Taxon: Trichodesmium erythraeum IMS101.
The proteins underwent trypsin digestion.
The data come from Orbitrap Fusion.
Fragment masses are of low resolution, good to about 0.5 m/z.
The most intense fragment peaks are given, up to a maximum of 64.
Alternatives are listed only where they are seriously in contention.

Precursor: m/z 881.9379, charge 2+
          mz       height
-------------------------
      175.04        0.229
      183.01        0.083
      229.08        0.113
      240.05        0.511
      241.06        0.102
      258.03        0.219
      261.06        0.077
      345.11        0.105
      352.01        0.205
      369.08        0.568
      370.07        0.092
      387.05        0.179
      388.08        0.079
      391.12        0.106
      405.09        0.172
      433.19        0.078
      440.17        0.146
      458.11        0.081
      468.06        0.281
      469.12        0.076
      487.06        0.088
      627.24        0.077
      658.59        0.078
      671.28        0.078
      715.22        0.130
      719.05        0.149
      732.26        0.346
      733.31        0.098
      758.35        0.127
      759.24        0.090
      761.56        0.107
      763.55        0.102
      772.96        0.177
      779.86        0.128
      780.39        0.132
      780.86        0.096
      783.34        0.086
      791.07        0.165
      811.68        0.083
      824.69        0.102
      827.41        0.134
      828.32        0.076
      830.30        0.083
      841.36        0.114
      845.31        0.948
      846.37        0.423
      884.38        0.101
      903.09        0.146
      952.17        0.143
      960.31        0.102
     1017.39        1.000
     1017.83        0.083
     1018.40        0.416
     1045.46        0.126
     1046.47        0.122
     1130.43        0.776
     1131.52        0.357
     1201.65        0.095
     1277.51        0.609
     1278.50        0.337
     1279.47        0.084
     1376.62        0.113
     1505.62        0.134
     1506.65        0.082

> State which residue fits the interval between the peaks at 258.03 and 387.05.
The two peaks differ by 129.02; this matches glutamate (E), residue mass 129.04.

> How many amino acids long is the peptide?
Length: 15 residues.

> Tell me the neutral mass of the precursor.
The neutral mass is 1761.861 Da, from (m/z − 1.00728) × 2.

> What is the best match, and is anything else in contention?
EQEVFIGDLPLMTDR (prob. 99%)

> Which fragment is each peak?
y9 at 1017.39, y7 at 845.31, y10 at 1130.43, y11 at 1277.51, b3-H2O at 369.08, b2-H2O at 240.05, y7 13C at 846.37, y10 13C at 1131.52, y6 at 732.26, y11 13C at 1278.50, b4-H2O at 468.06, y1 at 175.04, b2 at 258.03, b3 at 387.05, y13 at 1505.62, y7-H2O at 827.41, y6-NH3 at 715.22, y12 at 1376.62, y3 at 391.12, y8 at 960.31, y6 13C at 733.31, y13 13C at 1506.65, a4 at 458.11